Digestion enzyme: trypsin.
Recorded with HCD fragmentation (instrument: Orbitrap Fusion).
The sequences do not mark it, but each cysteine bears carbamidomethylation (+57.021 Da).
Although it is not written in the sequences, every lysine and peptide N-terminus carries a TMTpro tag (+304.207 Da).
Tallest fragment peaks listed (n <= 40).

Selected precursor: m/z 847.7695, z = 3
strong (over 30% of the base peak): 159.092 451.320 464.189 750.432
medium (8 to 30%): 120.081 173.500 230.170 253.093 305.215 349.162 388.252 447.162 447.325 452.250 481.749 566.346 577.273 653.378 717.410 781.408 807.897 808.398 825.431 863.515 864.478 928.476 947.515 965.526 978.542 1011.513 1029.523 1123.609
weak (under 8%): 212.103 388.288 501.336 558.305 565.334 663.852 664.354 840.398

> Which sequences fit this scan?
M[Oxidation]ISEFTWPNHDLPSDK
ID confidence: almost certain

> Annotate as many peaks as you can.
Imm-F (120.08), Imm-W (159.09), PN internal (212.10), HD internal (253.09), intact tag (305.22), PNH internal (349.16), y1+ (451.32), b1+ (452.25), PNHD internal (464.19), b2-CH4SO+ (501.34), y7++ (558.31), b2+ (565.33), y2+ (566.35), PNHDL internal (577.27), y3+ (653.38), y9++ (663.85), y9++ M+1 (664.35), b4-CH4SO+ (717.41), y4+ (750.43), b4+ (781.41), y5+ (863.52), b5-CH4SO+ (864.48), b5+ (928.48), b6-CH4SO+ (965.53), y6+ (978.54), b6-H2O+ (1011.51), b6+ (1029.52)

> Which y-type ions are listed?
y1, y2, y3, y4, y5, y6, y7 and y9.

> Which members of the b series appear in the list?
b1, b2, b4, b5 and b6.

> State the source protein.
Unconventional myosin-Id (Myo1d, Q63357), residues 641 to 656.